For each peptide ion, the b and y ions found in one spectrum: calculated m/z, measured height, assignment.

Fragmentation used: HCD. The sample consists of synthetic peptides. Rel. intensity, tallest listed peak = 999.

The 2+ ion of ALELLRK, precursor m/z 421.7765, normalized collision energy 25
mz[147.113] = 40 (y1)
mz[185.128] = 400 (b2)
mz[303.214] = 40 (y2)
mz[314.171] = 110 (b3)
mz[329.716] = 190 (y5++)
mz[348.724] = 10 (b6++)
mz[386.258] = 310 (y6++)
mz[416.298] = 160 (y3)
mz[427.255] = 30 (b4)
mz[529.382] = 330 (y4)
mz[658.425] = 999 (y5)
mz[696.440] = 50 (b6)
mz[771.509] = 30 (y6)

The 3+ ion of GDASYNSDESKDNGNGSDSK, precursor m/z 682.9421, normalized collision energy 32
mz[173.056] = 250 (b2)
mz[234.145] = 599 (y2)
mz[244.093] = 120 (b3)
mz[331.125] = 190 (b4)
mz[493.225] = 150 (y5)
mz[511.231] = 190 (y10++)
mz[619.268] = 180 (y12++)
mz[664.290] = 170 (y7)
mz[676.782] = 240 (y13++)
mz[720.298] = 390 (y14++)
mz[777.319] = 999 (y15++)
mz[778.333] = 260 (y8)
mz[858.851] = 639 (y16++)
mz[893.360] = 430 (y9)
mz[902.367] = 829 (y17++)
mz[937.885] = 200 (y18++)
mz[1108.487] = 260 (y11)

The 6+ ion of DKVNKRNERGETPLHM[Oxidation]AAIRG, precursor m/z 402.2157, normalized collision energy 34
mz[232.140] = 397 (y2)
mz[244.129] = 59 (b2)
mz[327.848] = 15 (y9+++)
mz[343.198] = 29 (b3)
mz[345.224] = 999 (y3)
mz[386.200] = 191 (y7++)
mz[416.262] = 235 (y4)
mz[442.742] = 88 (y8++)
mz[442.901] = 147 (b11+++)
mz[476.583] = 279 (b12+++)
mz[487.299] = 250 (y5)
mz[491.269] = 88 (y9++)
mz[492.765] = 29 (b8++)
mz[508.934] = 162 (b13+++)
mz[546.629] = 220 (b14+++)
mz[570.815] = 59 (b9++)
mz[592.315] = 73 (b15+++)
mz[634.334] = 88 (y6)
mz[641.327] = 29 (b16+++)
mz[663.847] = 29 (b11++)
mz[714.371] = 88 (b12++)
mz[819.440] = 132 (b14++)

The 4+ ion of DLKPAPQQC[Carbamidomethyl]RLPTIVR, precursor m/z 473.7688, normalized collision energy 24
mz[175.119] = 20 (y1)
mz[229.118] = 110 (b2)
mz[263.155] = 10 (b5++)
mz[274.187] = 40 (y2)
mz[293.190] = 70 (y5++)
mz[311.682] = 80 (b6++)
mz[357.213] = 30 (b3)
mz[375.711] = 110 (b7++)
mz[381.554] = 20 (y9+++)
mz[387.271] = 80 (y3)
mz[398.873] = 50 (b10+++)
mz[427.782] = 40 (y7++)
mz[439.740] = 20 (b8++)
mz[454.266] = 40 (b4)
mz[456.591] = 340 (y11+++)
mz[480.270] = 10 (y12+++)
mz[488.319] = 70 (y4)
mz[507.797] = 420 (y8++)
mz[512.621] = 120 (y13+++)
mz[525.303] = 539 (b5)
mz[540.296] = 10 (b14+++)
mz[555.319] = 500 (y14+++)
mz[571.827] = 999 (y9++)
mz[573.319] = 50 (b15+++)
mz[585.372] = 120 (y5)
mz[597.806] = 70 (b10++)
mz[622.356] = 60 (b6)
mz[635.856] = 190 (y10++)
mz[654.348] = 90 (b11++)
mz[684.382] = 70 (y11++)
mz[719.901] = 10 (y12++)
mz[750.414] = 50 (b7)
mz[753.398] = 20 (b13++)
mz[768.427] = 30 (y13++)

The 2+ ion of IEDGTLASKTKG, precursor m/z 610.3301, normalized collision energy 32
mz[204.134] = 130 (y2)
mz[243.134] = 699 (b2)
mz[305.182] = 110 (y3)
mz[358.161] = 210 (b3)
mz[431.753] = 80 (y9++)
mz[433.277] = 110 (y4)
mz[489.267] = 170 (y10++)
mz[516.230] = 80 (b5)
mz[520.309] = 320 (y5)
mz[553.788] = 330 (y11++)
mz[572.814] = 60 (b11++)
mz[591.346] = 420 (y6)
mz[704.430] = 310 (y7)
mz[805.478] = 110 (y8)
mz[862.499] = 330 (y9)
mz[977.526] = 999 (y10)
mz[1016.526] = 60 (b10)
mz[1106.569] = 300 (y11)

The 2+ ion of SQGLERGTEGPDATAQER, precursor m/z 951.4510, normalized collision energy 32
mz[175.119] = 280 (y1)
mz[216.098] = 80 (b2)
mz[273.119] = 110 (b3)
mz[304.162] = 50 (y2)
mz[503.257] = 50 (y4)
mz[515.246] = 30 (b5)
mz[604.305] = 60 (y5)
mz[614.284] = 50 (b12++)
mz[671.347] = 110 (b6)
mz[675.342] = 999 (y6)
mz[694.332] = 340 (y13++)
mz[790.369] = 40 (y7)
mz[843.906] = 50 (y16++)
mz[887.422] = 170 (y8)
mz[944.443] = 480 (y9)
mz[958.459] = 360 (b9)
mz[1015.480] = 90 (b10)
mz[1073.486] = 70 (y10)
mz[1174.533] = 60 (y11)
mz[1227.560] = 959 (b12)
mz[1231.555] = 260 (y12)
mz[1298.597] = 60 (b13)
mz[1399.645] = 100 (b14)
mz[1470.682] = 80 (b15)
mz[1598.740] = 80 (b16)
mz[1727.783] = 110 (b17)

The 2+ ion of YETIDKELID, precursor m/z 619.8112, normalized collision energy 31
mz[134.045] = 210 (y1)
mz[247.129] = 330 (y2)
mz[293.113] = 999 (b2)
mz[394.161] = 230 (b3)
mz[440.208] = 50 (b7++)
mz[473.758] = 60 (y8++)
mz[496.750] = 50 (b8++)
mz[507.245] = 40 (b4)
mz[617.350] = 130 (y5)
mz[622.272] = 60 (b5)
mz[732.377] = 360 (y6)
mz[750.367] = 50 (b6)
mz[845.461] = 160 (y7)
mz[879.409] = 400 (b7)
mz[946.509] = 500 (y8)
mz[992.494] = 629 (b8)
mz[1075.552] = 80 (y9)